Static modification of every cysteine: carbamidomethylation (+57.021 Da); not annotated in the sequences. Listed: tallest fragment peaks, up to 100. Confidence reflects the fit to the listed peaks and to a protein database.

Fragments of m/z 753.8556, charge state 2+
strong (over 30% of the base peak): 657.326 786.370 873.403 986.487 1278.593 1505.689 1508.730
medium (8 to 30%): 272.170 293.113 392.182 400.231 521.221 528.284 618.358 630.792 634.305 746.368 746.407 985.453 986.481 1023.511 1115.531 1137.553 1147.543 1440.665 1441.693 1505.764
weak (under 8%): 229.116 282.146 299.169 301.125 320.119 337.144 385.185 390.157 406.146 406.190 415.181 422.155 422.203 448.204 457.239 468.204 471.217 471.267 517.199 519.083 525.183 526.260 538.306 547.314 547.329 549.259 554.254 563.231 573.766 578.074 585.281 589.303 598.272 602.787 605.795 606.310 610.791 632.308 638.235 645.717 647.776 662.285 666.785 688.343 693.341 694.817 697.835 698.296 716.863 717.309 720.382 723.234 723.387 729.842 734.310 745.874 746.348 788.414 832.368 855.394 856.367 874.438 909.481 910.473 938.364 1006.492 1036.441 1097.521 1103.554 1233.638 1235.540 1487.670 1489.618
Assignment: VEYELSEEGAQPR - near certain
Modifications: none
Elemental formula: C64H99N17O25
Theoretical neutral mass: 1505.6998 Da
Bond coverage: 10 of 12
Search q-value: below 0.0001
Observed mass: 1505.697 Da
Order not shown by the fragments: V1-E2, P12-R13
Fragment annotation: 272.170: y2, 400.231: y3, 471.267: y4, 528.284: y5, 657.326: y6, 786.370: y7, 873.403: y8, 986.487: y9, 1115.531: y10, 1278.593: y11, 229.116: b2, 392.182: b3, 521.221: b4, 634.305: b5, 1036.441: b9, 1235.540: b11, 855.394: y8-H2O, 856.367: y8-NH3, 1097.521: y10-H2O, 549.259: y10-H2O++, 630.792: y11-H2O++, 832.368: b7-H2O, 606.310: a5, 293.113: internal-EY, 422.155: internal-EYE

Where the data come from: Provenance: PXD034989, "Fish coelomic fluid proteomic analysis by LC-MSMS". enzyme=trypsin. Instrument of acquisition: timsTOF Pro.